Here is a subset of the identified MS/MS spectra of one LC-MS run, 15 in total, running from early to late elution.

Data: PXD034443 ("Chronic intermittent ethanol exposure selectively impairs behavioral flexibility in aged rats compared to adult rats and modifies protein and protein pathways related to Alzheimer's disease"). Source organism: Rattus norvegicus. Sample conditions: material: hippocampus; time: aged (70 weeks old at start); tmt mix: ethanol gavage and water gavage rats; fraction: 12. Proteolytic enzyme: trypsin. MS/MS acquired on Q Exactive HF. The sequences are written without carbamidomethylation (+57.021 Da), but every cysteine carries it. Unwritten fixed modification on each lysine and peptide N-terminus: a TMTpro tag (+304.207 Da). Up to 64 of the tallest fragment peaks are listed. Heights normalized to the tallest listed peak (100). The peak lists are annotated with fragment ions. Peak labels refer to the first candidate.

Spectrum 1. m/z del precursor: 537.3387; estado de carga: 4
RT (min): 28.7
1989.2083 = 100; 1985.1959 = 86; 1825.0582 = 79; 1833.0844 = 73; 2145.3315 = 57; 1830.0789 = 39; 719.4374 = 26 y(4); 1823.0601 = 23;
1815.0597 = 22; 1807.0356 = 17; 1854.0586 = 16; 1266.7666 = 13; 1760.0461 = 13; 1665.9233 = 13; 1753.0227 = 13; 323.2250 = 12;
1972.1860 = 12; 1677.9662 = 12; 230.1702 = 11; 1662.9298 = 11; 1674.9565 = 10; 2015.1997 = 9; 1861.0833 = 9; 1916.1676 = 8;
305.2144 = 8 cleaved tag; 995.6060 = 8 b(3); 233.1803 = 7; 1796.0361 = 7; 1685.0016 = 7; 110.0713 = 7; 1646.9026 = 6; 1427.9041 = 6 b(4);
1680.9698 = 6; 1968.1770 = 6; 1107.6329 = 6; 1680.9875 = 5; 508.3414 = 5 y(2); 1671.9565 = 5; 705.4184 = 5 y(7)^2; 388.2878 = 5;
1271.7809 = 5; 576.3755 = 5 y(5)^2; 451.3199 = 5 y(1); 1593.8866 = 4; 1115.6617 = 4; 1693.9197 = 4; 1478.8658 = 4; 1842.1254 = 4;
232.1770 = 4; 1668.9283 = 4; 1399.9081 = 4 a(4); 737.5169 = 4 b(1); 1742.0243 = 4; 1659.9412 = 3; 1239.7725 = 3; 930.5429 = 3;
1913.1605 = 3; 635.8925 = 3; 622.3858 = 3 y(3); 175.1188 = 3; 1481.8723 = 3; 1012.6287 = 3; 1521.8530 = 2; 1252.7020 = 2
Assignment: KEEKPNGK, 90%

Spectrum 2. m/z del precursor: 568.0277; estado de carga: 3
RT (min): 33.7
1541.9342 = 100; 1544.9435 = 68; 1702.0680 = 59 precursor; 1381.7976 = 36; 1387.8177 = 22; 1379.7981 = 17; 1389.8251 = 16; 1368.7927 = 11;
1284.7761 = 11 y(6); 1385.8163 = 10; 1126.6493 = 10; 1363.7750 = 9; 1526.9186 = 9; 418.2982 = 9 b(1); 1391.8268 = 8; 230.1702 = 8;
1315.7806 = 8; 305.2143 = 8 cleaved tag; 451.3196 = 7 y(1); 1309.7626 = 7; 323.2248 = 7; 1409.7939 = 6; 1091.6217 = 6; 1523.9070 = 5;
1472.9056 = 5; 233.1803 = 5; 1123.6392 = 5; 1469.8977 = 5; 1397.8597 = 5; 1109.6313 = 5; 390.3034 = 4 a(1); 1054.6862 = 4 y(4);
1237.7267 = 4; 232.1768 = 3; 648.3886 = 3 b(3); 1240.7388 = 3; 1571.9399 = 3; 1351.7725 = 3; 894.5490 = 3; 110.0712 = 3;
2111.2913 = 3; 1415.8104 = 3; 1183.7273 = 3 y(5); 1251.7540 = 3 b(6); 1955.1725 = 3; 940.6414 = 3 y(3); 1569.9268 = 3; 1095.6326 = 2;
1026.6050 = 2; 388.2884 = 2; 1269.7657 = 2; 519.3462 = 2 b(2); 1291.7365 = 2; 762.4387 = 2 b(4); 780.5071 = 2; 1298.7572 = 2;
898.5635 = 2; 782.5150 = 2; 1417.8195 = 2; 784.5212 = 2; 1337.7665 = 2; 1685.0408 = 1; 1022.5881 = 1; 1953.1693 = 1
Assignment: ITENGKK, 90%

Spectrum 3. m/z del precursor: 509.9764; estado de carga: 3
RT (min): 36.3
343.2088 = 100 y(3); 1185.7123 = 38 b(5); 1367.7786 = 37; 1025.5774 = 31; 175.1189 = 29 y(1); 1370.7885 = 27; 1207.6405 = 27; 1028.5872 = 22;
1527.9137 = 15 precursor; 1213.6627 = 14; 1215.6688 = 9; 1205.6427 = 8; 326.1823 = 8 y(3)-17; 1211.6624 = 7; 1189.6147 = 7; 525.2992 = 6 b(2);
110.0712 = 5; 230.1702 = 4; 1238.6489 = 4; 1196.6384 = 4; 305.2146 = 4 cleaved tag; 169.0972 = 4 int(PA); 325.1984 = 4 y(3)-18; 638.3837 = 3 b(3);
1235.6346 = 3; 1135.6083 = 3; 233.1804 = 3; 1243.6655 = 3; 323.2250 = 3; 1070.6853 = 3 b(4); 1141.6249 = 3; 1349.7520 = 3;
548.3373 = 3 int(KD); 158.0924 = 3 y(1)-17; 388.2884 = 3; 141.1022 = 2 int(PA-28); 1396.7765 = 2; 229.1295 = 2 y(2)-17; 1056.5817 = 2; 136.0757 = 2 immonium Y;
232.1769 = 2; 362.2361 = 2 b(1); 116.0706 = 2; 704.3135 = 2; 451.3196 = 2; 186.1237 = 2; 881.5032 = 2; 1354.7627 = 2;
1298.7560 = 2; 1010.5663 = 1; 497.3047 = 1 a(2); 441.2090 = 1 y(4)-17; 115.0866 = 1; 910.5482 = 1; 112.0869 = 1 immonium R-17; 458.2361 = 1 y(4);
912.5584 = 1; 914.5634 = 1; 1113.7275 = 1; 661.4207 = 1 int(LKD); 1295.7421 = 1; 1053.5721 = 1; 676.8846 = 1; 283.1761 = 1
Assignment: GYLKDPAR, 99%

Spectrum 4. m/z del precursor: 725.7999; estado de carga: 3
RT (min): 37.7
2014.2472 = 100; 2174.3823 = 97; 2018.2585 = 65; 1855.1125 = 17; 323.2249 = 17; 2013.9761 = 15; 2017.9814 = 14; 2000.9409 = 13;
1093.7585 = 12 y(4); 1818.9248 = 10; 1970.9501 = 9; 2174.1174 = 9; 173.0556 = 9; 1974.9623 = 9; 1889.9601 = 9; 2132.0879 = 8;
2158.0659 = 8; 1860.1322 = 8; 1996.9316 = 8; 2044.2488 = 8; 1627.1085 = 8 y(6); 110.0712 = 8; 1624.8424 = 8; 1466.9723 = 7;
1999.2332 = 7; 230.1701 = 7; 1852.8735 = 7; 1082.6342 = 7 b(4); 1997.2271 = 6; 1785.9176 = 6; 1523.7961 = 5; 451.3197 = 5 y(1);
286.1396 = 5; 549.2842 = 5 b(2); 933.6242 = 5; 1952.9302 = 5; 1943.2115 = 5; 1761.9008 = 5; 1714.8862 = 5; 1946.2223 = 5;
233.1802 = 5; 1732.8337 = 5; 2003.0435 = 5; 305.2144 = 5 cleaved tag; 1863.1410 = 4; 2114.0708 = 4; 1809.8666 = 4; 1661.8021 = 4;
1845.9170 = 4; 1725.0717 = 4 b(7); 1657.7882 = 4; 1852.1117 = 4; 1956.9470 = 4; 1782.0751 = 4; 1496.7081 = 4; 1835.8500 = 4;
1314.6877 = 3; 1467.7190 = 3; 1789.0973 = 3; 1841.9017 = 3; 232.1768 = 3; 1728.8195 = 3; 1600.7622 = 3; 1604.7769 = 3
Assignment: EDKTPLKK, 90%

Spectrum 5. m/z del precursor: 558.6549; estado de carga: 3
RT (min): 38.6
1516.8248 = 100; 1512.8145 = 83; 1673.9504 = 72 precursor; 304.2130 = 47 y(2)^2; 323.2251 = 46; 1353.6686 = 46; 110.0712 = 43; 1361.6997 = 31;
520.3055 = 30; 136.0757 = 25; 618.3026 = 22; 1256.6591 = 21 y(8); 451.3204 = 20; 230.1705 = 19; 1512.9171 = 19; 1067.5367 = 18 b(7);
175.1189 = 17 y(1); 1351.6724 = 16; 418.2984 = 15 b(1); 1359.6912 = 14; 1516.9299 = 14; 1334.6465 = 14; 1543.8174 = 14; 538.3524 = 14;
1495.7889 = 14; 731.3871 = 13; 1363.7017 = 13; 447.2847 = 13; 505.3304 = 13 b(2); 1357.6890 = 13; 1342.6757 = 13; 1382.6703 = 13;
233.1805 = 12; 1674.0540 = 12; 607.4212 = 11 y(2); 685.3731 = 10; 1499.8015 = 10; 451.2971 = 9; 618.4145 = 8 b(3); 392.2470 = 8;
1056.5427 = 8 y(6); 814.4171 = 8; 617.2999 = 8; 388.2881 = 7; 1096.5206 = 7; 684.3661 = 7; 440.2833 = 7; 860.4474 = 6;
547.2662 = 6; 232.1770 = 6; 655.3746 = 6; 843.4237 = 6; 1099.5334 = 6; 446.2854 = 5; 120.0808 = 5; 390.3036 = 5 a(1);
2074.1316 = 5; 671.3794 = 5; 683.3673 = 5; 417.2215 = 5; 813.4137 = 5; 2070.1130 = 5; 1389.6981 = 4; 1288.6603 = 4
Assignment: ISICSSDKR, 99%

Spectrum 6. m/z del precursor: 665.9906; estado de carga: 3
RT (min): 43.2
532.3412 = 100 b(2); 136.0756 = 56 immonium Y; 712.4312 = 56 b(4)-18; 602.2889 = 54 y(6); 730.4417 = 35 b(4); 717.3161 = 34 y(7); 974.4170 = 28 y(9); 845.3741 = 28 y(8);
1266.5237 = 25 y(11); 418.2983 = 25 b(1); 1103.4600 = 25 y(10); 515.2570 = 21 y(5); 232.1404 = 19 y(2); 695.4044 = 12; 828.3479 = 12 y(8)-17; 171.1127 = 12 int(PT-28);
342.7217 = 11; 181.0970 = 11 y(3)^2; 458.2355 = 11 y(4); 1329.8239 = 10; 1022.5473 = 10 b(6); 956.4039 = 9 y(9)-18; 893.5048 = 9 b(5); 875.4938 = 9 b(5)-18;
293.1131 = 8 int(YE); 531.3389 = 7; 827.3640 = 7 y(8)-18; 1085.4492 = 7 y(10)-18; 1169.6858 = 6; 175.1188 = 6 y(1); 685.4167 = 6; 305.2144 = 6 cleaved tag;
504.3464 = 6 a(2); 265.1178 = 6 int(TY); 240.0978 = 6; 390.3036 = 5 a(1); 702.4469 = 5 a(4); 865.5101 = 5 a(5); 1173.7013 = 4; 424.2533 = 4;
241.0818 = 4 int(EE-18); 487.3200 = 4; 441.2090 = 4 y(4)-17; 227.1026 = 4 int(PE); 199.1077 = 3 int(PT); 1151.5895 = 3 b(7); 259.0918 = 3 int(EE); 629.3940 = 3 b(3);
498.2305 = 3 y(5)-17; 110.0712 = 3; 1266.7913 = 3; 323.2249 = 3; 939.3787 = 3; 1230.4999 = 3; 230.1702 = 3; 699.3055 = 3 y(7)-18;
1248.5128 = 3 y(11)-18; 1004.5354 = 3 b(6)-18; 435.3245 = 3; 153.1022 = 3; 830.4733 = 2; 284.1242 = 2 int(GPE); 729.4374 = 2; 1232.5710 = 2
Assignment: LNPTYEEQDSGPEGR, 99%

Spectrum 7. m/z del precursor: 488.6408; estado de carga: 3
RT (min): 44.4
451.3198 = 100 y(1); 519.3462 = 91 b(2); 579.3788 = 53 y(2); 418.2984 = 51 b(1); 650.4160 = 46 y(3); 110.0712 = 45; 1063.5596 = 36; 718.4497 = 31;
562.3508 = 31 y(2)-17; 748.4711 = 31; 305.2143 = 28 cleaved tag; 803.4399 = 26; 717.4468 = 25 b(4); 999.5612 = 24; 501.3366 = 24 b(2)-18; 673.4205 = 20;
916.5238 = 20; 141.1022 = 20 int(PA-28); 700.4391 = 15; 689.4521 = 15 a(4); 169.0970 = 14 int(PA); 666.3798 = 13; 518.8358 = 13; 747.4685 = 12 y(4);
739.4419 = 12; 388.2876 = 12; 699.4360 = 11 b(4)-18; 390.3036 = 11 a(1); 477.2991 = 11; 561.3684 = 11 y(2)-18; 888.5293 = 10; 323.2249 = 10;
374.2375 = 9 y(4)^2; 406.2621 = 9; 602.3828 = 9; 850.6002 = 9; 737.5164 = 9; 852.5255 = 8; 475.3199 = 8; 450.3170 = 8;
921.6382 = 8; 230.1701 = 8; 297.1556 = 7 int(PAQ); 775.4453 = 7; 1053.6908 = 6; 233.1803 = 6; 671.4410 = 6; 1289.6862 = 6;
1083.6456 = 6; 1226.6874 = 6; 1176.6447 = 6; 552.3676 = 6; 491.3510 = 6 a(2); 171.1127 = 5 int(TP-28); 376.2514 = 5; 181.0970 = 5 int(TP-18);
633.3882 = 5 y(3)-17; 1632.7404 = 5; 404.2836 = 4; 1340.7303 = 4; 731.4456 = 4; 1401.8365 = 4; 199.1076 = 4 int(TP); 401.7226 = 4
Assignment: ITPTPAQK, 99%

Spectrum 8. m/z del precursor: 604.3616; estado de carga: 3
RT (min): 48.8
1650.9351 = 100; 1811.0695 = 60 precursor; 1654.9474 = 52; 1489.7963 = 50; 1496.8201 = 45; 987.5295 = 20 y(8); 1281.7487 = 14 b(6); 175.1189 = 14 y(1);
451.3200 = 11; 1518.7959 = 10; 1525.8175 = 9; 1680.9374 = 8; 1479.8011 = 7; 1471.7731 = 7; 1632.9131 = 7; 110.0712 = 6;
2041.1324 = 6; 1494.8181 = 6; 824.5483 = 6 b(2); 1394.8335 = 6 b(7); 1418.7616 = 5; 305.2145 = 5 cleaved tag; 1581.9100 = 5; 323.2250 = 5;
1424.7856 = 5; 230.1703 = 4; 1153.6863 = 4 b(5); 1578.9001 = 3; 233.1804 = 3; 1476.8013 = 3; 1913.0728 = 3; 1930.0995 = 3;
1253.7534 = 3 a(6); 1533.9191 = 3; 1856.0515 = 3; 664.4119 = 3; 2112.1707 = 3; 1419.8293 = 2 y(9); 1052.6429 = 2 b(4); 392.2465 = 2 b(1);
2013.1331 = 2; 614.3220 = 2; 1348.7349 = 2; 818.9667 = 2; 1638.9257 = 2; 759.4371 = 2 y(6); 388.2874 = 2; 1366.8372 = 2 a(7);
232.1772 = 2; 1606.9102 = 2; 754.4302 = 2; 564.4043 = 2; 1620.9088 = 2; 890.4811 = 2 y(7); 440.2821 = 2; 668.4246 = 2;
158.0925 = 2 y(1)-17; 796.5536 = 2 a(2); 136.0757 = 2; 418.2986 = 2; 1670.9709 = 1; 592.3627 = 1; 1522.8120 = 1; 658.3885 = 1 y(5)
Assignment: SKPMTQILER, 90%

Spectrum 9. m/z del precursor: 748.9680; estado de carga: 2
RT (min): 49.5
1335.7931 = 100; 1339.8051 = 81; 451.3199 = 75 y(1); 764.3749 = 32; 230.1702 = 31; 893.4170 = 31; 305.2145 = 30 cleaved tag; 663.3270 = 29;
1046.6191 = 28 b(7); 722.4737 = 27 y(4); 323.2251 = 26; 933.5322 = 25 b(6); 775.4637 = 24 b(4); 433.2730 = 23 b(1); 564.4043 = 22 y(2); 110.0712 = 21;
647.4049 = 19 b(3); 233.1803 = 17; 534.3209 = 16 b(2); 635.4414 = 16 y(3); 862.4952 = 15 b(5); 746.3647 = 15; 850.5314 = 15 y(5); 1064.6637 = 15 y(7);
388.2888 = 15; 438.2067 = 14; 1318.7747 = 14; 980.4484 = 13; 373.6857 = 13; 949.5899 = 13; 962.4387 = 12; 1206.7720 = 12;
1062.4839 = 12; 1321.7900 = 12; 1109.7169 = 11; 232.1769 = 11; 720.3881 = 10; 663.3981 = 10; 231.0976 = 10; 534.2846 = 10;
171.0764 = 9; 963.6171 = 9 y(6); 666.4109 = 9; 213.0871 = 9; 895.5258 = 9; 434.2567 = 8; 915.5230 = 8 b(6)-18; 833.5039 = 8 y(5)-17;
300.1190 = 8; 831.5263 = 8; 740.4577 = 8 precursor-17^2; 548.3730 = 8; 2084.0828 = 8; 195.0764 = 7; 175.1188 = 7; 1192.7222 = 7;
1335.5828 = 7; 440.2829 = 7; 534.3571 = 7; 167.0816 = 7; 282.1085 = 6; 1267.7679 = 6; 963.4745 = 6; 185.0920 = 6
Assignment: QTLQSAIK, 99%

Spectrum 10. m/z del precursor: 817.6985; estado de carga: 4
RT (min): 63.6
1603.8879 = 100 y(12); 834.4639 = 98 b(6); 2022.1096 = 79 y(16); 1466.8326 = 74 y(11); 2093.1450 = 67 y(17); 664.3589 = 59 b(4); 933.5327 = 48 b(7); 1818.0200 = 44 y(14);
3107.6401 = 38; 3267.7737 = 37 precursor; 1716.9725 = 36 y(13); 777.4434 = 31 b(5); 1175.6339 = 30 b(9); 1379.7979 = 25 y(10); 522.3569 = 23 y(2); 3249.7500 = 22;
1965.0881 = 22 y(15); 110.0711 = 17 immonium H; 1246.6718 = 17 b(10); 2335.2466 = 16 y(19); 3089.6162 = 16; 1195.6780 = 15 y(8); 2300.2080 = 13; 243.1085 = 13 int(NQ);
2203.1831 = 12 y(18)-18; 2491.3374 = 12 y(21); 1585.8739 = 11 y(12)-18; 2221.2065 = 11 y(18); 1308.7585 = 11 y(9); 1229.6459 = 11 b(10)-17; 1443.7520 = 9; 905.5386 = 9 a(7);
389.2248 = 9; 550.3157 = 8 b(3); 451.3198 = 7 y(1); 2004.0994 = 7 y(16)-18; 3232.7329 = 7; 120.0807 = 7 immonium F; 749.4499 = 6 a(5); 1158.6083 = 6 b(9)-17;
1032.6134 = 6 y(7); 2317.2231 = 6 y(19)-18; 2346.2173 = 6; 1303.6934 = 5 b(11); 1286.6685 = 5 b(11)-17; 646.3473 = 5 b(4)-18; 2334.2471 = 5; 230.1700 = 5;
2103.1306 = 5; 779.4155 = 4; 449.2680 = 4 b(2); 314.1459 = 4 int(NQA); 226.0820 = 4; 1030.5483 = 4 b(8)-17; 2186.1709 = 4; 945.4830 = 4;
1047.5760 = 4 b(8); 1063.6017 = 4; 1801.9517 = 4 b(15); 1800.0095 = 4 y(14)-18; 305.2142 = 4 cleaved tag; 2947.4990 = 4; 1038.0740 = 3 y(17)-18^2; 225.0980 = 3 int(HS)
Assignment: GSTNLGVNQAGFTLHSAIYAARPDAK, 99%

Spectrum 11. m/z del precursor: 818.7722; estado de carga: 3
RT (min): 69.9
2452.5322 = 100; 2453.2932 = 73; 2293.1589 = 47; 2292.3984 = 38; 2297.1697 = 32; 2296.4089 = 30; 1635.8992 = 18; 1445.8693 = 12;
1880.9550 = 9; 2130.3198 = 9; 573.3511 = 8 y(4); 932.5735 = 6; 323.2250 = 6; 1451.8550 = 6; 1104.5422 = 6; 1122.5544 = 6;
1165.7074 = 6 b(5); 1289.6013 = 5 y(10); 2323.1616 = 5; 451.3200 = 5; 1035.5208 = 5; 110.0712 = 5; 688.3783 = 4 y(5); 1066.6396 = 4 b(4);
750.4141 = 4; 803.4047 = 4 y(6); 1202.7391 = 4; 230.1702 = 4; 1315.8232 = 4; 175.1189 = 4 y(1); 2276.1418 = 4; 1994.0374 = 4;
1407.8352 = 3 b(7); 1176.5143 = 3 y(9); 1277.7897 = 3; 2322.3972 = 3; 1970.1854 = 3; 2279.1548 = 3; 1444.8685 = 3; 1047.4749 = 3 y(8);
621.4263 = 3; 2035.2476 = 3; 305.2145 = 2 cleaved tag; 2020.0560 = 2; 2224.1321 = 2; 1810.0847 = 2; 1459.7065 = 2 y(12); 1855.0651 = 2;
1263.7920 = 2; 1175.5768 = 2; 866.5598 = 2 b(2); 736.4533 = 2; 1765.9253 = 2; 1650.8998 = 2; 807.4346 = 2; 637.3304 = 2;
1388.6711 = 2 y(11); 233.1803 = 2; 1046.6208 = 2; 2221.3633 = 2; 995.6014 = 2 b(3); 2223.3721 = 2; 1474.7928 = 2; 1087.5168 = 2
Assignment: EKEAVLEEDDDLWVR, 90%

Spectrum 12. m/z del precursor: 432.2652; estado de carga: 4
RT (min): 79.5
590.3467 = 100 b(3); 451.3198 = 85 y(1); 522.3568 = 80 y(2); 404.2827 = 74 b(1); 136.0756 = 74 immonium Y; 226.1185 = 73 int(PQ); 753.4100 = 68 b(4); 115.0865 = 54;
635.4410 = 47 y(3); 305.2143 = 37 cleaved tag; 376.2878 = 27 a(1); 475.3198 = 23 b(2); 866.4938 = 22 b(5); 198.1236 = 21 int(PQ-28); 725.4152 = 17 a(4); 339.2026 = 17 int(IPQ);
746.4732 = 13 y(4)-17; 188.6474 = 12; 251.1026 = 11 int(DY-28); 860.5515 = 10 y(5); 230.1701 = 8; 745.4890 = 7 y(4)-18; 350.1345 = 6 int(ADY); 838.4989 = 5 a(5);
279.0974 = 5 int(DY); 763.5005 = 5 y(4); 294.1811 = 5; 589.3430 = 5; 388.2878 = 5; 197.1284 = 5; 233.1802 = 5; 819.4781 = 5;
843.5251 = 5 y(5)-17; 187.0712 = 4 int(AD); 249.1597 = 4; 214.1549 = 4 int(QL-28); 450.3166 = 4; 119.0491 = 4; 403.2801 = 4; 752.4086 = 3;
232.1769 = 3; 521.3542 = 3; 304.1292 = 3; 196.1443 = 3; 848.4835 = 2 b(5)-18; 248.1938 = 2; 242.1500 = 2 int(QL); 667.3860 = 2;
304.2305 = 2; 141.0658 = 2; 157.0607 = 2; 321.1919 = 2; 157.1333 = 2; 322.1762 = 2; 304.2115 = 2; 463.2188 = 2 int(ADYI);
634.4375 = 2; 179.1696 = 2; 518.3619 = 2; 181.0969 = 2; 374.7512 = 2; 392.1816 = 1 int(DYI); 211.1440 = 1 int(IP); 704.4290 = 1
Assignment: VADYIPQLAK, 99%

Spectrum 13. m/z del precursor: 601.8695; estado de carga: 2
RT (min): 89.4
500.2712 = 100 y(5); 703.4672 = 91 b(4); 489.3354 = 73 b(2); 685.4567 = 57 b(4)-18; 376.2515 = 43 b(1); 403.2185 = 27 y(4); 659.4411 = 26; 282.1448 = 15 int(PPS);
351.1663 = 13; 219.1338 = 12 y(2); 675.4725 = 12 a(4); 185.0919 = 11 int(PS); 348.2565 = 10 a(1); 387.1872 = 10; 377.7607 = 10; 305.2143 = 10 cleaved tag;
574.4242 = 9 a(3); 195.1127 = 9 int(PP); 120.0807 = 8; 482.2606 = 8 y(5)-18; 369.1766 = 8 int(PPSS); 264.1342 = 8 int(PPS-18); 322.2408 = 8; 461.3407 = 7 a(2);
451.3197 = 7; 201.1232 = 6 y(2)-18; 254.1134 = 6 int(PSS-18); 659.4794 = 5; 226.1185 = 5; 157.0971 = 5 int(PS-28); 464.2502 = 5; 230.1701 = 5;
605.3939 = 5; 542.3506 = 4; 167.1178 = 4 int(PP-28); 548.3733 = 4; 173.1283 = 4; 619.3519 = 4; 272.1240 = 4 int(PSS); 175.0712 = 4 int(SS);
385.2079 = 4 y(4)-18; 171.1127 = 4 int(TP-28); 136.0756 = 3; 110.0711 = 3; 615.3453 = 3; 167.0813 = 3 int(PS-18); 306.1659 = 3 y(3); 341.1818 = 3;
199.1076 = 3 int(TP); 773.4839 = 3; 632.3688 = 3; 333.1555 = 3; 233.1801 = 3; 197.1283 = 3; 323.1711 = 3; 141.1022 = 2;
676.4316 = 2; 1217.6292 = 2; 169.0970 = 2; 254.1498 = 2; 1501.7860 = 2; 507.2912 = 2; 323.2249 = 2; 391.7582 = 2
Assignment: ALLTPPSSL, 99%

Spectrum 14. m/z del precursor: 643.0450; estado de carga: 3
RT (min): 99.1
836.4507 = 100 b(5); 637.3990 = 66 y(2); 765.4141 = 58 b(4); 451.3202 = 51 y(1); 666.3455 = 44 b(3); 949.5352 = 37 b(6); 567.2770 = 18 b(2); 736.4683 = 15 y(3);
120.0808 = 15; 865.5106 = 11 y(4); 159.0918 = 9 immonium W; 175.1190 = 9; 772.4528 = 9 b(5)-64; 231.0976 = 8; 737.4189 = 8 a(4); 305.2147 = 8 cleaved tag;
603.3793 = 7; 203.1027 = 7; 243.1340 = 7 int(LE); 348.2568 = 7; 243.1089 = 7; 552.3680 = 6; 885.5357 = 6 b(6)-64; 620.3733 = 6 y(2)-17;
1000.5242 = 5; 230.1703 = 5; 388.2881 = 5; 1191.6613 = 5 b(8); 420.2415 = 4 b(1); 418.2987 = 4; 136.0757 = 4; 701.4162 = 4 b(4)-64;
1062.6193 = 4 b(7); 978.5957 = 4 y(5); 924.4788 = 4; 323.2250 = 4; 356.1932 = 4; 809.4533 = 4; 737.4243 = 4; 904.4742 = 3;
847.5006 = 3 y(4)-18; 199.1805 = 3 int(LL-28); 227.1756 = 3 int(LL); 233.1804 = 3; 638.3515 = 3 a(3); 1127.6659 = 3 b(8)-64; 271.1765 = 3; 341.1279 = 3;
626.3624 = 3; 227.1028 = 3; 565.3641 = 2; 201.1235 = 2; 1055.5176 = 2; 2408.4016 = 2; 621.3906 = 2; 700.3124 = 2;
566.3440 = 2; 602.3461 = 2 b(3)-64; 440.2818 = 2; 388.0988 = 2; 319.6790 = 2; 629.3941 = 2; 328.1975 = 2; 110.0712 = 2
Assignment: DM(ox)VVALLEVWK, 99%

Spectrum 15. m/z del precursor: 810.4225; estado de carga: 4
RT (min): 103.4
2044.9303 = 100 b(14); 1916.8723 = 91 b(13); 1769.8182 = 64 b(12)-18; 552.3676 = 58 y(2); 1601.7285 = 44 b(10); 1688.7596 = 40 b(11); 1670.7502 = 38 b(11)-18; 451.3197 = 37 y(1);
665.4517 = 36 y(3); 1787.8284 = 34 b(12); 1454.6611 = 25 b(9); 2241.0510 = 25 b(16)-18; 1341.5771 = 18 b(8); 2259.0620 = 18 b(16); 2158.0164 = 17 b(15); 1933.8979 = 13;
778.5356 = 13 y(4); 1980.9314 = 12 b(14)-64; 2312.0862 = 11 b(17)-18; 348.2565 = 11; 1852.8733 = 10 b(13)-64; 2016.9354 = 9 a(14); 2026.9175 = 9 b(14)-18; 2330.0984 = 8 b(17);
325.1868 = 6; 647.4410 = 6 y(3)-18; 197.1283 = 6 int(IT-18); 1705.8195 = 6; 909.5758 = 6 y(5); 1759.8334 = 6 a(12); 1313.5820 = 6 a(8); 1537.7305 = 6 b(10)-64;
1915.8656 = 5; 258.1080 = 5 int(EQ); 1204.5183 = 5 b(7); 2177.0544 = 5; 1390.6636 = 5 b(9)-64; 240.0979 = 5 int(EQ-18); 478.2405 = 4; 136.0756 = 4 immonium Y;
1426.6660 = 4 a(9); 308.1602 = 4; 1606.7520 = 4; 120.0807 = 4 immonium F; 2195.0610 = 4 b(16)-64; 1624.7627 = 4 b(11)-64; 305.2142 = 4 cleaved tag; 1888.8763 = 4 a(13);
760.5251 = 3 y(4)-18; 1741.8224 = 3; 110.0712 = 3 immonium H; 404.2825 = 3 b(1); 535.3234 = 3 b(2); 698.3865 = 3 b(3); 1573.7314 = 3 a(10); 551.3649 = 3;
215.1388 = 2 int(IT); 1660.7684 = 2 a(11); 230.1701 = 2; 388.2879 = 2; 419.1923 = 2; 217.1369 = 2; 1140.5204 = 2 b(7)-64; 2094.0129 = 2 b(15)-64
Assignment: VMYM(ox)DEDHLFSVEQITAMLLTK, 99%